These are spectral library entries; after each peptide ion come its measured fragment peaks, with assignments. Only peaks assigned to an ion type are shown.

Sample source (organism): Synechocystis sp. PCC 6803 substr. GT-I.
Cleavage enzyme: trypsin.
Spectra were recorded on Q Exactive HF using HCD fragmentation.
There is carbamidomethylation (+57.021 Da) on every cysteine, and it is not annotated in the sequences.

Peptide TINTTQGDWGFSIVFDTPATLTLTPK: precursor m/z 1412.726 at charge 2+
215.139  0.126 "b(2)"
216.098  0.166 "int NT"
226.155  0.060 "y(2)-H2O"
230.114  0.042 "int TQ"
244.166  0.417 "y(2)"
301.114  0.053 "int QGD"
301.187  0.055 "a(3)"
311.171  0.042 "b(3)-H2O"
329.182  0.170 "b(3)"
345.213  0.326 "y(3)"
402.162  0.079 "int TQGD"
412.219  0.081 "b(4)-H2O"
430.230  0.121 "b(4)"
440.287  0.047 "y(4)-H2O"
445.205  0.074 "int NTTQ"
458.297  0.073 "y(4)"
484.276  0.043 "int PATLT"
513.267  0.218 "b(5)-H2O"
531.277  0.071 "b(5)"
559.346  0.276 "y(5)"
641.326  0.136 "b(6)-H2O"
659.338  0.104 "b(6)"
672.429  0.142 "y(6)"
698.345  0.054 "b(7)-H2O"
716.362  0.046 "b(7)"
773.477  0.153 "y(7)"
813.372  0.098 "b(8)-H2O"
814.362  0.080 "b(8)-NH3"
831.382  0.204 "b(8)"
923.560  0.062 "y(9)-H2O"
941.567  0.738 "y(9)"
999.451  0.123 "b(9)-H2O"
1000.446  0.158 "b(9)-NH3"
1017.462  0.145 "b(9)"
1042.615  0.598 "y(10)"
1056.474  0.083 "b(10)-H2O"
1074.483  0.104 "b(10)"
1157.643  0.385 "y(11)"
1203.539  0.087 "b(11)-H2O"
1204.535  0.097 "b(11)-NH3"
1221.554  0.105 "b(11)"
1286.703  0.050 "y(12)-H2O"
1290.575  0.077 "b(12)-H2O"
1304.711  1.000 "y(12)"
1308.595  0.055 "b(12)"
1403.783  0.917 "y(13)"
1502.741  0.057 "b(14)-H2O"
1516.864  0.308 "y(14)"
1520.727  0.046 "b(14)"
1585.889  0.053 "y(15)-H2O"
1603.897  0.807 "y(15)"
1750.966  0.274 "y(16)"
1789.981  0.070 "y(17)-H2O"
1807.987  0.793 "y(17)"
1994.069  0.338 "y(18)"
2109.097  0.107 "y(19)"
2148.104  0.056 "y(20)-H2O"
2166.115  0.397 "y(20)"
2277.161  0.074 "y(21)-NH3"
2294.181  0.072 "y(21)"
Confidence: 0.99

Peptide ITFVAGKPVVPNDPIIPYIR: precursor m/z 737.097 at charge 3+
175.119  0.054 "y(1)"
183.149  0.085 "int PI-CO"
184.108  0.021 "int PN-CO"
186.124  0.111 "int GK"
187.144  0.156 "a(2)"
197.129  0.206 "b(2)-H2O"
211.144  0.113 "int PI"
212.103  0.118 "int PN"
215.139  0.154 "b(2)"
219.149  0.144 "int FV-CO"
221.129  0.049 "int TF-CO"
247.144  0.072 "int FV"
249.124  0.066 "int TF"
257.161  0.087 "int AGK"
261.124  0.019 "int PY"
274.663  0.020 "y(4)++"
288.203  0.014 "y(2)"
296.197  0.127 "int PVV"
318.181  0.032 "int FVA"
324.228  0.043 "int PII"
326.171  0.022 "int DPI"
327.130  0.341 "int PND"
344.197  0.280 "b(3)-H2O"
348.192  0.068 "int TFV"
356.228  0.037 "int VAGK"
362.208  0.078 "b(3)"
375.203  0.019 "int FVAG"
382.245  0.016 "int GKPV"
419.229  0.069 "int TFVA"
424.183  0.016 "int PNDP"
424.291  0.057 "int KPVV"
426.198  0.019 "int VPND"
433.281  0.066 "a(4)"
436.274  0.094 "y(7)++"
451.267  0.022 "y(3)"
461.275  0.063 "b(4)"
504.315  0.021 "a(5)"
514.303  0.021 "b(5)-H2O"
531.293  0.054 "y(4)-NH3"
532.314  0.051 "b(5)"
537.267  0.044 "int PNDPI"
548.320  0.630 "y(4)"
589.335  0.020 "b(6)"
599.335  0.188 "y(10)++"
622.316  0.037 "int PVVPND"
648.871  0.018 "y(11)++"
650.350  0.036 "int PNDPII"
661.404  0.258 "y(5)"
699.421  0.026 "b(7)-H2O"
717.430  0.048 "b(7)"
746.930  0.050 "y(13)++"
774.487  0.130 "y(6)"
810.976  0.015 "y(14)++"
839.488  0.056 "y(15)++"
871.540  1.000 "y(7)"
875.008  0.092 "y(16)++"
913.551  0.059 "b(9)"
924.541  0.035 "y(17)++"
984.621  0.022 "a(10)"
986.568  0.135 "y(8)"
998.076  0.041 "y(18)++"
1012.620  0.223 "b(10)"
1100.611  0.099 "y(9)"
1180.638  0.021 "y(10)-NH3"
1197.664  0.509 "y(10)"
1296.733  0.057 "y(11)"
1338.744  0.054 "b(13)"
1395.799  0.025 "y(12)"
1492.853  0.244 "y(13)"
Confidence: 0.99

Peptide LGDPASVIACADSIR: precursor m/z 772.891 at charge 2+
141.102  0.106 "int PA-CO"
157.134  0.028 "int IA-CO"
169.097  0.217 "int PA"
171.113  0.062 "b(2)"
175.119  0.104 "y(1)"
185.092  0.035 "int DP-CO"
185.129  0.016 "int IA"
187.108  0.027 "int SV"
201.124  0.025 "int SI"
213.087  0.034 "int DP"
238.119  0.089 "int PAS-H2O"
256.129  0.166 "int PAS"
258.145  0.036 "a(3)"
270.108  0.029 "int GDP"
282.181  0.043 "int SVI-H2O"
284.124  0.045 "int DPA"
286.140  0.178 "b(3)"
300.192  0.031 "int SVI"
341.145  0.050 "int GDPA"
355.198  0.181 "a(4)"
371.155  0.035 "int DPAS"
371.228  0.027 "int ASVI"
375.235  0.123 "y(3)"
383.193  0.047 "b(4)"
454.230  0.143 "b(5)"
468.282  0.091 "int PASVI"
490.263  0.053 "y(4)"
523.251  0.049 "b(6)-H2O"
539.321  0.028 "int PASVIA"
541.261  0.118 "b(6)"
561.299  0.089 "y(5)"
621.319  0.060 "y(12)-H2O++"
622.321  0.141 "b(7)-H2O"
630.325  0.192 "y(12)++"
640.330  0.189 "b(7)"
721.330  0.298 "y(6)"
753.412  0.053 "b(8)"
792.367  0.749 "y(7)"
905.451  1.000 "y(8)"
1004.520  0.358 "y(9)"
1091.552  0.520 "y(10)"
1162.590  0.181 "y(11)"
1259.640  0.159 "y(12)"
Confidence: 0.99

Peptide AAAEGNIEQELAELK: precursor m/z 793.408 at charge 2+
115.087  0.242 "a(2)"
129.102  0.087 "y(1)-H2O"
130.086  0.093 "y(1)-NH3"
143.082  0.596 "b(2)"
147.113  0.204 "y(1)"
173.092  0.118 "int AE-CO"
187.071  0.055 "int EG"
201.087  0.388 "int AE"
214.119  0.460 "b(3)"
243.134  0.059 "int IE"
258.109  0.128 "int EQ"
260.197  0.271 "y(2)"
272.124  0.093 "int AAE"
283.103  0.061 "int EGN-H2O"
301.115  0.079 "int EGN"
314.171  0.053 "int ELA"
315.167  0.127 "a(4)"
325.151  0.036 "b(4)-H2O"
329.146  0.054 "int AAEG"
343.161  0.127 "b(4)"
371.229  0.116 "y(3)-H2O"
372.151  0.088 "int AEGN"
389.239  0.140 "y(3)"
414.197  0.046 "int EGNI"
460.277  0.293 "y(4)"
485.235  0.057 "int NIEQ"
497.199  0.200 "b(6)-NH3"
514.226  0.098 "b(6)"
573.361  0.195 "y(5)"
599.317  0.047 "a(7)"
610.283  0.089 "b(7)-NH3"
627.310  0.121 "b(7)"
702.403  0.178 "y(6)"
713.861  0.038 "y(13)-NH3++"
812.453  0.035 "y(7)-H2O"
830.463  0.308 "y(7)"
941.493  0.142 "y(8)-H2O"
959.505  1.000 "y(8)"
1072.590  0.369 "y(9)"
1186.634  0.230 "y(10)"
1226.626  0.048 "y(11)-NH3"
1243.654  0.791 "y(11)"
1354.689  0.049 "y(12)-H2O"
1372.697  0.200 "y(12)"
1443.735  0.096 "y(13)"
Confidence: 0.99

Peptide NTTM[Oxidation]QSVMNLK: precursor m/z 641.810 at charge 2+
129.102  0.789 "y(1)-H2O"
130.086  0.436 "y(1)-NH3"
147.113  1.000 "y(1)"
188.103  0.431 "a(2)"
198.088  0.116 "b(2)-H2O"
216.098  0.541 "b(2)"
260.197  0.157 "y(2)"
299.136  0.183 "b(3)-H2O"
374.241  0.887 "y(3)"
505.280  0.199 "y(4)"
691.382  0.188 "y(6)"
801.424  0.132 "y(7)-H2O"
902.479  0.168 "y(8)-CH4SO"
966.479  0.373 "y(8)"
1003.521  0.129 "y(9)-CH4SO"
1067.523  0.191 "y(9)"
Confidence: 0.99